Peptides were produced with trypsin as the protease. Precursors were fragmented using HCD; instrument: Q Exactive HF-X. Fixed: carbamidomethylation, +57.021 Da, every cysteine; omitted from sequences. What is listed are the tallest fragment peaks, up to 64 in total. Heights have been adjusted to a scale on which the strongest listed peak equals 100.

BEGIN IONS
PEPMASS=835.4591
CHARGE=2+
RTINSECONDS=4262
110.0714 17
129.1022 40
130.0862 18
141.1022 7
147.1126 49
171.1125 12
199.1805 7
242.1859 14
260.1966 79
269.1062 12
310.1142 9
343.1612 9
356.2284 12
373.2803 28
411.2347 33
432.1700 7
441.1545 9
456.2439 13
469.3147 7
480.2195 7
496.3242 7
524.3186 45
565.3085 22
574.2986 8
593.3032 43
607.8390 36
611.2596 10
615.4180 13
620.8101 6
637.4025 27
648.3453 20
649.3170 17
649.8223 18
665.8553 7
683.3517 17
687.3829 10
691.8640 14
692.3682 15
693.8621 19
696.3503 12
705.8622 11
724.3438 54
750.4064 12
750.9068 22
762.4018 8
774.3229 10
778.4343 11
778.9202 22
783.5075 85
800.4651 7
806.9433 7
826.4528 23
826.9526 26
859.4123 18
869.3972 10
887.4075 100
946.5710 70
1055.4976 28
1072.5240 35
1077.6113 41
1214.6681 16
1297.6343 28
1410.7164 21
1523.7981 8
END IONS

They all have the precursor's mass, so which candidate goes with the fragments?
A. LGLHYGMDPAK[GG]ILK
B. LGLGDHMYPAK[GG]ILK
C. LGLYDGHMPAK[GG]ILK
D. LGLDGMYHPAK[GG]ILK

The answer is LGLGDHMYPAK[GG]ILK, option B. The number of matched b and y ions is 17 for A, 24 for B, 17 for C and 20 for D.

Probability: 99%
Matched peaks: 147.1126 [y1], 260.1966 [y2], 373.2803 [y3], 615.4180 [y4], 783.5075 [y6], 946.5710 [y7], 1077.6113 [y8], 1214.6681 [y9], 607.8390 [y9++], 693.8621 [y11++], 750.4064 [y12++], 778.9202 [y13++], 171.1125 [b2], 456.2439 [b5], 593.3032 [b6], 724.3438 [b7], 887.4075 [b8], 1055.4976 [b10], 1297.6343 [b11], 649.3170 [b11++], 1410.7164 [b12], 705.8622 [b12++], 1523.7981 [b13], 762.4018 [b13++], 129.1022 [y1-H2O], 130.0862 [y1-NH3], 242.1859 [y2-H2O], 869.3972 [b8-H2O], 565.3085 [a6], 696.3503 [a7], 859.4123 [a8], 826.4528 [prec-H2O++], 269.1062 [int HM], 310.1142 [int GDH], 343.1612 [int GLGD], 356.2284 [int K[GG]I], 411.2347 [int PAK[GG]], 432.1700 [int HMY], 441.1545 [int GDHM], 469.3147 [int K[GG]IL], 524.3186 [int PAK[GG]I], 574.2986 [int YPAK[GG]], 637.4025 [int PAK[GG]IL], 110.0714 [imm(H)], 649.8223 [b11++ isotope], 826.9526 [prec-H2O++ isotope]